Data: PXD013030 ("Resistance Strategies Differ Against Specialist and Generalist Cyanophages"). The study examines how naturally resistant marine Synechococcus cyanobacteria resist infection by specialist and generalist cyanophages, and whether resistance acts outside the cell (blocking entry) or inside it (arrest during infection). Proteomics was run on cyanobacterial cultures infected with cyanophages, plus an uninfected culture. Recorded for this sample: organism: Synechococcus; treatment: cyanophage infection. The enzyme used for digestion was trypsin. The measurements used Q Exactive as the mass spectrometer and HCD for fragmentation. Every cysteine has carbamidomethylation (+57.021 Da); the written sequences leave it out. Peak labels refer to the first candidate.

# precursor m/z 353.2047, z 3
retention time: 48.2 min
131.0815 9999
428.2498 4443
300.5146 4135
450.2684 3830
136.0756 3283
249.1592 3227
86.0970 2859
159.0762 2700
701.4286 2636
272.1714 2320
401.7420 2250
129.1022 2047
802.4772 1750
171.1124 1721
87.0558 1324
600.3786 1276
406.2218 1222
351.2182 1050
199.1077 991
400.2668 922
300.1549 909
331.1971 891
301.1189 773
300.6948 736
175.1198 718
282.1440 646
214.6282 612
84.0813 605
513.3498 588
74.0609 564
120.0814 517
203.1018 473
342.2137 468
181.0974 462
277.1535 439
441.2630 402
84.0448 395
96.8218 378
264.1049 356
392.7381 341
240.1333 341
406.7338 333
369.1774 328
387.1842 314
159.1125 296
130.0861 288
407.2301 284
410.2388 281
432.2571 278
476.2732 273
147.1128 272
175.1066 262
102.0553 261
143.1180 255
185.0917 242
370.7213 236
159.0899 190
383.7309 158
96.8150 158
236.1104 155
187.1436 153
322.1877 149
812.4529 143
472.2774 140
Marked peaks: 131.0815 is a2; 300.5146 is y8 3+; 450.2684 is y8 2+; 86.0970 is Imm-L/I; 159.0762 is b2; 701.4286 is y6; 272.1714 is y2; 401.7420 is y7 2+; 802.4772 is y7; 171.1124 is PT-CO internal; 600.3786 is y5; 351.2182 is y6 2+; 199.1077 is PT internal; 400.2668 is y3; 300.1549 is PTT internal; 300.6948 is y5 2+; 175.1198 is y1; 282.1440 is PTT-H2O internal; 84.0813 is Imm-K-NH3; 513.3498 is y4; 74.0609 is Imm-T; 203.1018 is TT internal; 342.2137 is y6-H2O 2+; 181.0974 is PT-H2O internal; 441.2630 is y8-H2O 2+; 392.7381 is y7-H2O 2+; 387.1842 is PTTS internal; 175.1066 is TT-CO internal; 185.0917 is TT-H2O internal
Sequences that fit: {"SAPTTSLKPR": "99%"}
Modifications: none
Chemical formula: C45H80N14O15
Calculated mass: 1056.5928 Da
Bonds covered: 8 of 9
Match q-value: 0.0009
Measured neutral mass: 1056.592 Da